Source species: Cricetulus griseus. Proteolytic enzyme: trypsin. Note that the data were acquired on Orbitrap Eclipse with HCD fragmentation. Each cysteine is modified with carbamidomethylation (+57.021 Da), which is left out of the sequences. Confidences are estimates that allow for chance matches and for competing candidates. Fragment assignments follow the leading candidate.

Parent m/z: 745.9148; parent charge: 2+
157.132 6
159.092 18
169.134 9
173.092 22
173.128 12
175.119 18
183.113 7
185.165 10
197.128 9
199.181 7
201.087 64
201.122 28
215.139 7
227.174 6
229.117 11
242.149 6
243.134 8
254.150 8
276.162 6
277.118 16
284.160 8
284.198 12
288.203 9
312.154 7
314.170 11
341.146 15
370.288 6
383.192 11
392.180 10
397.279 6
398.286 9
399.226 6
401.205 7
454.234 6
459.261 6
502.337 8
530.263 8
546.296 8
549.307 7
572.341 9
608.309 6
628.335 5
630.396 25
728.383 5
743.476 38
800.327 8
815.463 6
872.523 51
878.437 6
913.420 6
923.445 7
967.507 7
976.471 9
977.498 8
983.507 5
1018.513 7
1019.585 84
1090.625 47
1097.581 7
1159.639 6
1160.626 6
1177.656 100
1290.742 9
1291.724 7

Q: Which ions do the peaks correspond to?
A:
m/z 175.119: y_1
m/z 288.203: y_2
m/z 502.337: y_4
m/z 630.396: y_5
m/z 743.476: y_6
m/z 872.523: y_7
m/z 1019.585: y_8
m/z 1090.625: y_9
m/z 1177.656: y_10
m/z 1290.742: y_11
m/z 201.087: b_2
m/z 314.170: b_3
m/z 401.205: b_4
m/z 1159.639: y_10-H2O
m/z 1160.626: y_10-NH3
m/z 383.192: b_4-H2O
m/z 454.234: b_5-H2O
m/z 173.092: a_2
m/z 173.128: IS-CO internal
m/z 183.113: IS-H2O internal
m/z 197.128: TI-H2O internal
m/z 199.181: IL-CO internal
m/z 201.122: IS internal
m/z 215.139: TI internal
m/z 227.174: IL internal
m/z 242.149: LQ internal
m/z 243.134: EI internal
m/z 277.118: FE internal

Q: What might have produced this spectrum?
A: AEISAFELQTILR
ID confidence: 0.99
Not ruled out: none found

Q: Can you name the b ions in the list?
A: b2, b3 and b4.

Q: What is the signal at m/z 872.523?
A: It is y_7 at m/z 872.523: the last 7 residues (ELQTILR), charge 1+.